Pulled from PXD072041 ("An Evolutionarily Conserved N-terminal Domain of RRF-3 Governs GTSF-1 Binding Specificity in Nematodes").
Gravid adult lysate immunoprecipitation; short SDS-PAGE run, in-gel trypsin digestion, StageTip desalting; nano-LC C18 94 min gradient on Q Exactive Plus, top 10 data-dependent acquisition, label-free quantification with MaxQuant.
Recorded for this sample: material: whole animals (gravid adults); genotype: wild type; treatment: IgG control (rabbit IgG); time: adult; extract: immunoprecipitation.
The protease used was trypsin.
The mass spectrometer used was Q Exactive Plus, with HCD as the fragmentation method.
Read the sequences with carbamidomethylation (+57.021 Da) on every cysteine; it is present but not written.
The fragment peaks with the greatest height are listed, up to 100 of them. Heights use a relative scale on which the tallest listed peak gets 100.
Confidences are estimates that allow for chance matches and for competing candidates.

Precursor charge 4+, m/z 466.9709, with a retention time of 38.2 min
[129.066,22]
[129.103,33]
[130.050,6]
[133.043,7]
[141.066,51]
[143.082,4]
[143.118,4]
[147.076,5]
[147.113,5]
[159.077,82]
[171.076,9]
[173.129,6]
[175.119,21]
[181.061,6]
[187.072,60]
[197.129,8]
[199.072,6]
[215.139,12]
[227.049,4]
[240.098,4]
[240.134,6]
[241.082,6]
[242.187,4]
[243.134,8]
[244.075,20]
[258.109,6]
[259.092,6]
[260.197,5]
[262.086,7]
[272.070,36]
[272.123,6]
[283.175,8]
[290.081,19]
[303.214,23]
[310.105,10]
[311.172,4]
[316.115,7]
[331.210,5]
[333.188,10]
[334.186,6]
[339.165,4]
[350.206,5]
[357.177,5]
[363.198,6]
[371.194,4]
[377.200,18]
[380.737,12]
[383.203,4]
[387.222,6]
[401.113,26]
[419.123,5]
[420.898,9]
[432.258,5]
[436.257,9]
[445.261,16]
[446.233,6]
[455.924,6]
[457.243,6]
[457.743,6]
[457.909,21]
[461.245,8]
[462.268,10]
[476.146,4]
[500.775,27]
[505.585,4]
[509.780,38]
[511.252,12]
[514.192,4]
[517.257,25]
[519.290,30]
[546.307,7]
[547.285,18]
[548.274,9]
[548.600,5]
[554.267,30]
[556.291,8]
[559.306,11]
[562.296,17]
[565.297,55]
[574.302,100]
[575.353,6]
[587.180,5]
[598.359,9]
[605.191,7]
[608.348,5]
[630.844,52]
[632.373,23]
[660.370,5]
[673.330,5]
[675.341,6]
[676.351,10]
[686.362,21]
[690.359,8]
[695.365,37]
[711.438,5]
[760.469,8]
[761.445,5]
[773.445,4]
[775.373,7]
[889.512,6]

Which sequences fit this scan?
GEECEIEEEKLSEKR
Probability: 0.99
Other candidates: none found

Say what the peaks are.
175.12 [y1], 303.21 [y2], 432.26 [y3], 519.29 [y4], 632.37 [y5], 760.47 [y6], 380.74 [y6^2], 889.51 [y7], 445.26 [y7^2], 509.78 [y8^2], 574.30 [y9^2], 383.20 [y9^3], 630.84 [y10^2], 420.90 [y10^3], 695.37 [y11^2], 517.26 [y12^3], 187.07 [b2], 316.12 [b3], 476.15 [b4], 605.19 [b5], 436.26 [y7-18^2], 500.78 [y8-18^2], 565.30 [y9-18^2], 686.36 [y11-18^2], 587.18 [b5-18], 159.08 [a2], 215.14 [int(EI-28)], 241.08 [int(EE-18)], 242.19 [int(KL)], 243.13 [int(EI)], 259.09 [int(EE)], 262.09 [int(EC-28)], 272.07 [int(EC-18)], 290.08 [int(EC)], 401.11 [int(EEC-18)], 419.12 [int(EEC)], 133.04 [immonium C(cam)]

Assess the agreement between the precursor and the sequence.
The deviation from the calculated m/z of 466.9703 is +1.3 ppm.

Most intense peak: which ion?
That's y9^2 at m/z 574.302, in other words the last 9 residues (EEEKLSEKR), charge 2+.